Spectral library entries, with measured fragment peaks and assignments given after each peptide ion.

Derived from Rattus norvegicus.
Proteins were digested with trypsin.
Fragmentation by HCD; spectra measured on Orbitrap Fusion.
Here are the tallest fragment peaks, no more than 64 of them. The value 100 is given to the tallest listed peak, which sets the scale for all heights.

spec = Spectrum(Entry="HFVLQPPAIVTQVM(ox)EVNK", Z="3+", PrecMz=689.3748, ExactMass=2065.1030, msms=[(110.071, 10, "imm H"), (120.080, 19, "imm F"), (129.102, 11, "y1-18"), (136.075, 17), (143.117, 6), (145.097, 8), (147.113, 8, "y1"), (173.128, 9, "int VT-28"), (175.119, 19), (182.081, 7), (201.123, 11, "int VT"), (203.102, 15), (219.149, 6), (230.113, 8, "int TQ"), (231.097, 43), (233.164, 8), (244.128, 8, "y2-17"), (257.140, 6, "a2"), (258.144, 10), (261.156, 14, "y2"), (266.150, 19, "int PPA"), (285.134, 17, "b2"), (313.176, 11, "b5^2"), (351.238, 7), (361.702, 25, "b6^2"), (378.165, 39), (379.233, 12, "int PPAI"), (384.202, 10, "b3"), (410.227, 9, "b7^2"), (445.746, 10, "b8^2"), (482.739, 7, "y8^2"), (486.259, 8), (497.291, 19, "b4"), (514.320, 8), (625.344, 100, "b5"), (629.327, 6), (636.301, 18, "y5"), (645.335, 13), (671.360, 16), (672.333, 50), (673.356, 6), (721.387, 19, "y13^2"), (735.369, 25, "y6"), (820.392, 8), (863.431, 15, "y7"), (874.457, 7), (886.450, 60), (887.452, 68), (890.486, 39, "b8"), (900.476, 15, "y8-64"), (910.456, 13), (933.478, 8), (964.474, 41, "y8"), (971.507, 14), (999.543, 10, "y9-64"), (1000.547, 11, "y9-64 isotope"), (1003.573, 26, "b9"), (1063.545, 20, "y9"), (1064.537, 21), (1065.527, 8), (1084.595, 8), (1102.632, 6, "b10"), (1147.610, 13), (1177.605, 8)])
Chance of being right: 99%

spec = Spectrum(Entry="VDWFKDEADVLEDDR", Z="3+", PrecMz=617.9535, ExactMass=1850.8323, msms=[(110.071, 9), (119.002, 5), (120.081, 41, "imm F"), (123.312, 6), (129.102, 27), (133.042, 7), (136.076, 13), (158.093, 7, "y1-17"), (159.077, 10), (159.092, 28, "imm W"), (169.097, 17), (172.143, 6), (172.245, 6), (175.119, 33, "y1"), (187.108, 16, "a2"), (215.103, 24, "b2"), (259.095, 7, "y4-17^2"), (273.119, 7, "y2-17"), (276.170, 7, "int FK"), (290.145, 40, "y2"), (306.161, 8), (401.177, 12, "b3"), (405.173, 27, "y3"), (446.695, 8), (534.216, 73, "y4"), (559.237, 6), (569.609, 9), (647.301, 100, "y5"), (649.292, 9), (652.800, 10, "y11^2"), (706.307, 10), (726.343, 8, "y12^2"), (746.370, 20, "y6"), (789.904, 9), (813.402, 9), (819.374, 8, "y13^2"), (820.374, 10), (844.426, 7), (860.456, 10), (861.412, 13), (862.468, 11), (865.431, 7), (876.887, 11, "y14^2"), (892.388, 11), (932.443, 9, "y8"), (991.430, 9), (1005.442, 11), (1106.475, 41, "b9"), (1176.500, 14, "y10"), (1190.623, 9)])
Chance of being right: 99%